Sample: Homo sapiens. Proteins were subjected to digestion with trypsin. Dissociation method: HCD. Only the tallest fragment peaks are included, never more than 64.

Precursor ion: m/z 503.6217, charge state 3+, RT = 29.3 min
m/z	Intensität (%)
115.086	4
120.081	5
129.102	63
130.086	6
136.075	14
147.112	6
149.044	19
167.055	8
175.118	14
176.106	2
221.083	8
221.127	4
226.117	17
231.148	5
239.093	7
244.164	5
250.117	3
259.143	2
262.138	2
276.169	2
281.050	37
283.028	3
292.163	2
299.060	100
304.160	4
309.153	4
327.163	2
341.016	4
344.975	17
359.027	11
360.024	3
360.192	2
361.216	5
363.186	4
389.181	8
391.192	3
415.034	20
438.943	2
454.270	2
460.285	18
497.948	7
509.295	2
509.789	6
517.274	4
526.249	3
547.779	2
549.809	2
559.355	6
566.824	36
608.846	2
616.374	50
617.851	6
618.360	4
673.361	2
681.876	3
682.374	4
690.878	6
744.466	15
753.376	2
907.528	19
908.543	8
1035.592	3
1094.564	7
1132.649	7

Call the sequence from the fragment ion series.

The neutral mass of the precursor (m/z 503.6217, 3+) is 1507.843 Da.

y series | from C-terminus | start H2O + H+ (19.018):
y1 175.118: +156.100 = R
y(n) 361.216: +186.098 = a gap consistent with W, or S + V
y(n) 460.285: +99.069 = V
y(n) 559.355: +99.070 = V
y(n) 616.374: +57.019 = G
y(n) 744.466: +128.092 = K
y(n) 907.528: +163.062 = Y
y(n) 1035.592: +128.064 = Q
y(n) 1132.649: +97.057 = P
From: last y ion; to: whole peptide (MH+); difference: 376.20 = a stretch that the mass alone does not identify

Result: <376.20>PQYKGVV<186.098>R, incomplete where a mass is shown.

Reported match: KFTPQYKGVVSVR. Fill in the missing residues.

Gap 376.20 -> KFT (376.211)
Gap 186.098 -> SV (186.100)
The whole peptide comes to 1507.851 Da, against 1507.843 measured.

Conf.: 0.99
Fragment ions:
120.08 → F immonium
136.08 → Y immonium
175.12 → y1
259.14 → b2-NH3
276.17 → b2
309.15 → internal-TPQ-H2O
327.16 → internal-TPQ
360.19 → b3-NH3
361.22 → y3
389.18 → internal-PQY
454.27 → y8 2+
460.29 → y4
497.95 → prec-NH3 3+
509.30 → y9-H2O 2+
509.79 → y9-NH3 2+
517.27 → internal-PQYK
559.36 → y5
566.82 → y10 2+
608.85 → y11-NH3 2+
616.37 → y6
673.36 → internal-PQYKGV
681.88 → y12-H2O 2+
682.37 → y12-NH3 2+
690.88 → y12 2+
744.47 → y7
907.53 → y8
1035.59 → y9
1132.65 → y10